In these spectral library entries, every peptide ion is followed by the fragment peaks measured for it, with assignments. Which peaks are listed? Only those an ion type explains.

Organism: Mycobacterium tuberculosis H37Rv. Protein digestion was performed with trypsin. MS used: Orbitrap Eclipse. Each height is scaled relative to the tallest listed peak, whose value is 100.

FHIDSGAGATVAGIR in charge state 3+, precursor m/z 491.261
110.072 11 Imm-H
120.081 27 Imm-F
158.093 5 y1-NH3
173.129 17 internal TV-CO
175.119 30 y1
201.124 7 internal TV
257.140 7 a2
271.177 5 y2-NH3
285.135 33 b2
328.198 5 y3-NH3
345.225 34 y3
363.718 5 y8-H2O++
364.674 5 b7++
398.219 13 b3
399.236 9 y4-NH3
416.262 100 y4
470.221 6 b10-H2O++
513.243 6 b4
515.330 45 y5
616.377 43 y6
639.289 7 b6-H2O
657.298 18 b6
669.404 4 y7-H2O
726.420 13 y8-H2O
728.334 16 b7
744.434 12 y8
785.357 32 b8
828.394 6 a9
856.390 13 b9
939.425 15 b10-H2O
941.515 5 y11-H2O
Match confidence: 99%